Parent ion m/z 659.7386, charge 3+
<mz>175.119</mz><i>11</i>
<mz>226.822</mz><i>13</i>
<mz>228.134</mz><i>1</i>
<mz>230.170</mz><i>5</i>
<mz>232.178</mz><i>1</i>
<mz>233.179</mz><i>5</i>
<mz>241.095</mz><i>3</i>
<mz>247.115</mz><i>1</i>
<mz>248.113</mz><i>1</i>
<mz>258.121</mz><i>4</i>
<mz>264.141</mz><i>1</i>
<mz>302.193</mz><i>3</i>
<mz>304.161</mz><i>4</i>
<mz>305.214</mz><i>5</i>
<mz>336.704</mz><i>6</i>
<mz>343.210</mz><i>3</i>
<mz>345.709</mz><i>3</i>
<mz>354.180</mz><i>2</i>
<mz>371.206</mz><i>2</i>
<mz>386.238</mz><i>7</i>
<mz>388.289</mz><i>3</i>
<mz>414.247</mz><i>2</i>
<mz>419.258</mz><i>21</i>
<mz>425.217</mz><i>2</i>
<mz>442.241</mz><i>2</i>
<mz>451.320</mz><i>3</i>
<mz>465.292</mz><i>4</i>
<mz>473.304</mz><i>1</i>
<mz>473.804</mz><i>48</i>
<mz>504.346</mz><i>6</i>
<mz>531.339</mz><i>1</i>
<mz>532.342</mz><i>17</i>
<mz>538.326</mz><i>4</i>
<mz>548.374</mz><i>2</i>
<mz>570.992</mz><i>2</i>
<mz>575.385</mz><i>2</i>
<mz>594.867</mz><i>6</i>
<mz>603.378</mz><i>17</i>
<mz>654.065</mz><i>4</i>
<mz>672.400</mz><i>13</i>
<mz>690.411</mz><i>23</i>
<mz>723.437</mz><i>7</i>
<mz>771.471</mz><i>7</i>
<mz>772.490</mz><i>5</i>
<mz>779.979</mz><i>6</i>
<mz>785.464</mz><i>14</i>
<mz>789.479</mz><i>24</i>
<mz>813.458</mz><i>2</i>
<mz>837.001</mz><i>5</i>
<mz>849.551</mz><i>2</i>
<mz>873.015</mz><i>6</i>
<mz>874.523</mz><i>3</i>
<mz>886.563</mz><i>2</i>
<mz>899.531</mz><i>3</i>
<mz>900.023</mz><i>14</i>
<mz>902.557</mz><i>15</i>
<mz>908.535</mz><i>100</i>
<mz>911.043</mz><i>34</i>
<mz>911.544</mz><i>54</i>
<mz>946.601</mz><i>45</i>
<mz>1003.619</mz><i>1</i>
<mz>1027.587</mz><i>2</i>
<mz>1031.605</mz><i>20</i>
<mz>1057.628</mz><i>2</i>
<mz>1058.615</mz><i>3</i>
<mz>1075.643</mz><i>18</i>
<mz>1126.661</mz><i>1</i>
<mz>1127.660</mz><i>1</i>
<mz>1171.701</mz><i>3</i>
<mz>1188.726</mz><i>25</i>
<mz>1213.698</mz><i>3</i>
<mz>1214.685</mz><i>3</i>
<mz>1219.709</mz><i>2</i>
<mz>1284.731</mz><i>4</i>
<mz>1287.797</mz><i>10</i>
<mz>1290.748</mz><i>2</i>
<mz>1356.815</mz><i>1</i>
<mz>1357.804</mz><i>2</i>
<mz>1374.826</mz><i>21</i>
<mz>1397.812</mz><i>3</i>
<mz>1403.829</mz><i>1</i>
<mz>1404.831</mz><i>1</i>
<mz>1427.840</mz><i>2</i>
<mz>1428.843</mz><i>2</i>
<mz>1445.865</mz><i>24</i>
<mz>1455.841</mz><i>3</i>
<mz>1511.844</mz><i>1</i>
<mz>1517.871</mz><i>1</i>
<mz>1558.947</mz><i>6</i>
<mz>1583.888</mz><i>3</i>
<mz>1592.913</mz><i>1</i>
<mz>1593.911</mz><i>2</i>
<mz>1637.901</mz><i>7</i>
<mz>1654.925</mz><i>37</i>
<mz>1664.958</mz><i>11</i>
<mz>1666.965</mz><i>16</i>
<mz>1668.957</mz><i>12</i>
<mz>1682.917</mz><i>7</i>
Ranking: {"(tmtpro)-NIASVLEPLK(tmtpro)ER": 0.99}
Elemental formula: C76[13C]14H155N19[15N]4O25; Precursor mass error: +1.2 ppm; Cleavages seen: 10 of 11; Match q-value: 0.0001; Protein match: DNA recombination protein rmuC (Bd0545, Q6MQC9); Observed mass: 1976.194 Da; Order not fixed by the main ion series: L9-K10
Fragment annotation: y1 +R 175.119 | y2 +E 304.161 | y4 +LK(tmtpro) 849.551 | y5 +P 946.601 | y5++ 473.804 | y6 +E 1075.643 | y6++ 538.326 | y7 +L 1188.726 | y7++ 594.867 | y8 +V 1287.797 | y9 +S 1374.826 | y10 +A 1445.865 | y10++ 723.437 | y11 +I 1558.947 | y11++ 779.979 | b1 +(tmtpro)-N 419.258 | b2 +I 532.342 | b3 +A 603.378 | b4 +S 690.411 | b5 +V 789.479 | b6 +L 902.557 | b7 +E 1031.605 | y5-NH3++ 465.292 | y6-H2O 1057.628 | y6-NH3 1058.615 | y7-NH3 1171.701 | y9-H2O 1356.815 | y9-NH3 1357.804 | y10-NH3 1428.843 | b4-H2O 672.400 | b5-H2O 771.471 | a2 504.346 | a3 575.385 | precursor-NH3+++ 654.065 | int(EPLK(tmtpro)) 772.490 | intact tag 305.214

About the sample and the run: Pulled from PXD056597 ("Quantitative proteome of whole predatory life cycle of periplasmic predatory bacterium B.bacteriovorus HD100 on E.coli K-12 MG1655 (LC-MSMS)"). Species: Bdellovibrio bacteriovorus HD100. Conditions of this sample: strain: HD100 and K-12 MG1655; material: cell pellet; genotype: wild type; medium: Ca/HEPES buffer. Proteolytic enzyme: trypsin. Measured on Orbitrap Fusion Lumos.